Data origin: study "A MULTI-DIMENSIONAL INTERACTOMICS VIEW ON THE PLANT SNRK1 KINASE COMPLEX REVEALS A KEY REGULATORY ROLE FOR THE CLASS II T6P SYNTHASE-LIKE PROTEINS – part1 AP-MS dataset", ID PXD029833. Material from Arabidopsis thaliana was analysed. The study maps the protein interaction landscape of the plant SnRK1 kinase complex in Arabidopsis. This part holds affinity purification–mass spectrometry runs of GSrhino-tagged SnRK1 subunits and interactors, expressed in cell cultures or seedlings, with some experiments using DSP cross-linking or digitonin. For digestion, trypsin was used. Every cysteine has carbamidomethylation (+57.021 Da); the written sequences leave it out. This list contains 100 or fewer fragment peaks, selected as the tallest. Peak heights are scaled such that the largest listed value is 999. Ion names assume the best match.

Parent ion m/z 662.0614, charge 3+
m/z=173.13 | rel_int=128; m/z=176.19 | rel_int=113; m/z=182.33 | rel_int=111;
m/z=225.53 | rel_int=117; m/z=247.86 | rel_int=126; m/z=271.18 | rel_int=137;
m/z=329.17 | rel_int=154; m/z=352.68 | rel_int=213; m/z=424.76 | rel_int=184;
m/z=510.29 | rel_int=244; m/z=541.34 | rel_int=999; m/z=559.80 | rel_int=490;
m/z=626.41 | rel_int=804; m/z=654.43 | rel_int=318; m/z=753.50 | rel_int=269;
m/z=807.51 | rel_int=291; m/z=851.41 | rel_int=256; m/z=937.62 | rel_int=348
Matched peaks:
* 541.34 = y5
* 271.18 = y5(2+)
* 654.43 = y6
* 753.50 = y7
* 937.62 = y9
* 807.51 = y15(2+)
* 559.80 = b11(2+)
Putative IDs:
1. GPSEPLRNPVALVIPVVAR 0.90
Modifications: none
Explained intensity: 54%
Cleavages seen: 6 of 18